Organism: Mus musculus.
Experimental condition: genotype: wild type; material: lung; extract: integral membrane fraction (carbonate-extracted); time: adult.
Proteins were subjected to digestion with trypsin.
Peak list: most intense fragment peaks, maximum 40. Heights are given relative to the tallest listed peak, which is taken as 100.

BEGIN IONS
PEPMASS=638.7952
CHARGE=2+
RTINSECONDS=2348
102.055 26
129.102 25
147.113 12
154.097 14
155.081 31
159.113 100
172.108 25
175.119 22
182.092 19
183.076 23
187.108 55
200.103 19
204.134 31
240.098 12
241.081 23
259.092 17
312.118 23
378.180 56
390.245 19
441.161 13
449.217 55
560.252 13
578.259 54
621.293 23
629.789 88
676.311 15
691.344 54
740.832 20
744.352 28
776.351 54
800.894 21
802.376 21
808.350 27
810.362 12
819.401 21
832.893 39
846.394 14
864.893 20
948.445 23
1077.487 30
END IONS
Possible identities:
  QAEEQLEAC[+71.0371]GK [90%]
Modified residues: propionamide on C9
Molecular formula: C51H85N15O21S
Precursor mass error: -0.5 ppm
Matched intensity: 62%
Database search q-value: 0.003
Protein: Plasmalemma vesicle associated protein (Plvap, G3X924)
Location: 191-201
Neutral mass: 1275.576 Da
Residues the ladder does not order: Q1-A2
Identified fragments:
y1	147.113
y2	204.134
y3	378.180
y4	449.217
y5	578.259
y6	691.344
y7	819.401
y8	948.445
y9	1077.487
b2	200.103
y1-H2O	129.102
y2-NH3	187.108
y5-H2O	560.252
y7-NH3	802.376
b2-H2O	182.092
b2-NH3	183.076
b3-NH3	312.118
b4-NH3	441.161
b7-H2O	810.362
a2	172.108
prec-H2O 2+	629.789
int EE-H2O	241.081
int EE	259.092
immonium E	102.055